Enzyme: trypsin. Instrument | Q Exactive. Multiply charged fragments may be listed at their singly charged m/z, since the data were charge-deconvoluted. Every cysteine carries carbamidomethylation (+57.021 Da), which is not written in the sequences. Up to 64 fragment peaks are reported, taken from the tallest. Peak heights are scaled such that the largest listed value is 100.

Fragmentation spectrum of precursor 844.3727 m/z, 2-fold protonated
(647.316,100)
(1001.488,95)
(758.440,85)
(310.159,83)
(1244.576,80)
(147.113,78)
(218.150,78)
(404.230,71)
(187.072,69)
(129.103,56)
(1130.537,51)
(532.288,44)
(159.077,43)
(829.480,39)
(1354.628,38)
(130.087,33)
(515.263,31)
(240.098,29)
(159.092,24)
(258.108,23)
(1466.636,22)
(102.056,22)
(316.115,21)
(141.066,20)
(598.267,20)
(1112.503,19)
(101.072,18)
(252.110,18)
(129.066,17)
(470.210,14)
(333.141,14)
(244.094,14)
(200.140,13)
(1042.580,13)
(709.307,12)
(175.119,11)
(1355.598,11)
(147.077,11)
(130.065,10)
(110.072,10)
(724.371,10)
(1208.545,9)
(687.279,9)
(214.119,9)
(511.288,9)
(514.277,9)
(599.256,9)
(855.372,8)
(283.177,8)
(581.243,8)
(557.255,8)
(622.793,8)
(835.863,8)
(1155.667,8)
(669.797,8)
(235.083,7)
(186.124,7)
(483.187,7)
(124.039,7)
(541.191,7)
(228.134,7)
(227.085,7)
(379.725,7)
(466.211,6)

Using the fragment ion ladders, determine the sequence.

Given a precursor m/z of 844.3727 and a charge of 2+, the neutral mass equals 1686.731 Da.

y ions read from the C-terminal end; the starting point is water plus a proton (19.018):
y1 147.113: +128.095 = K
y2 218.150: +71.037 = A
y3 404.230: +186.080 = W
y4 532.288: +128.058 = Q
y5 647.316: +115.028 = D
y6 1001.488: +354.172 = K(+226.08)
y7 1130.537: +129.049 = E
y8 1244.576: +114.039 = N
Between the last y ion and the whole peptide (MH+): 443.16 = a gap of unknown composition

For the b series, read from the N-terminus and start from a proton (1.007):
b ion 187.072: +186.065 = a mass that would fit W, or A + D, or E + G
b ion 316.115: +129.043 = E

The complement of y 1244.576 lies 128.05 from b 316.115: Q

The steps fix [gap 186.065]EQNEK[Biotin]DQWAK, where a mass stands for residues that they leave open.

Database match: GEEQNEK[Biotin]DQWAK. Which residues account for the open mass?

Gap 186.065 -> GE (186.064)
Calculated mass 1686.731 Da; observed 1686.731 Da.

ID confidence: 90%
Ion assignments: 101.072 = imm. Q; 102.056 = imm. E; 129.103 = y_1-H2O; 130.087 = y_1-NH3; 147.113 = y_1; 159.077 = a_2; 159.092 = imm. W; 187.072 = b_2; 200.140 = y_2-H2O; 218.150 = y_2; 240.098 = int. EQ-H2O; 244.094 = int. NE; 258.108 = int. EQ; 316.115 = b_3; 404.230 = y_3; 470.210 = int. K[Biotin]D; 514.277 = y_4-H2O; 515.263 = y_4-NH3; 532.288 = y_4; 541.191 = b_5-NH3; 557.255 = y_7-NH3^2+; 598.267 = int. NEK[Biotin]; 622.793 = y_8^2+; 647.316 = y_5; 835.863 = precursor-NH3^2+; 1001.488 = y_6; 1130.537 = y_7; 1244.576 = y_8; 1354.628 = y_9-H2O; 1355.598 = y_9-NH3